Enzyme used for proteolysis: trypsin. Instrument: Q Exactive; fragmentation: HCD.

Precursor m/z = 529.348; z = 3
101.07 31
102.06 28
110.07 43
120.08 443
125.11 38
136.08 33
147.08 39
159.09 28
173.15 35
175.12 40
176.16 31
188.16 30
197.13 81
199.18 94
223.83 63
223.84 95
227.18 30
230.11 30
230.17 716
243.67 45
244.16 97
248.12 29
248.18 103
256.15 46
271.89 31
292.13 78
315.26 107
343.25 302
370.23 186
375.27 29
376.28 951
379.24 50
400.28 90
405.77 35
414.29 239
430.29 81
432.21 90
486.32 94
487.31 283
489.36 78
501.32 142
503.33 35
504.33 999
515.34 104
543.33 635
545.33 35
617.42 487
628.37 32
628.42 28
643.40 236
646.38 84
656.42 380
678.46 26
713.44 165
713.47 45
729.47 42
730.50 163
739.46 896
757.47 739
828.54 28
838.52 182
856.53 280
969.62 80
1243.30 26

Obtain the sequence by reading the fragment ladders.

Precursor m/z 529.348 at 3+ works out to 1585.022 Da neutral mass.

y series, read from the C-terminus, starting from water plus a proton (19.018):
y1 376.28: +357.26 = K(+229.16)
y2 504.33: +128.05 = Q
y3 617.42: +113.09 = L/I
y4 730.50: +113.08 = L/I
Taking the last y ion from MH+ leaves 855.53 = a stretch that the mass alone does not identify

b-ion ladder, read starting at the N-terminus, from a single proton (1.007):
b1 343.25: +342.24 = L/I with the terminal +229.16
b2 414.29: +71.04 = A
b3 543.33: +129.04 = E
b4 656.42: +113.09 = L/I
b5 757.47: +101.05 = T
b6 856.53: +99.06 = V
b7 969.62: +113.09 = L/I
Gap between the last b ion and the whole peptide (MH+, less water): 598.40 = a stretch that the mass alone does not identify

Matched peptide: [+229.1629]-LAELTVLLQK[+229.1629]. Calculated mass: 1585.022 Da. These steps cannot tell L from I.

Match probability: 0.99
Ion assignments: 504.33 y2, 376.28 y1, 739.46 b5-H2O, 757.47 b5, 230.17 cleaved tag, 543.33 b3, 617.42 y3, 656.42 b4, 343.25 b1, 487.31 y2-NH3, 856.53 b6, 414.29 b2, 838.52 b6-H2O, 730.50 y4, 315.26 a1, 515.34 a3, 244.16 y2-NH3^2, 199.18 internal-LL-CO, 486.32 y2-H2O, 969.62 b7, 713.47 y4-NH3, 729.47 a5, 101.07 Imm-Q, 227.18 internal-LL, 102.06 Imm-E, 828.54 a6, 628.42 a4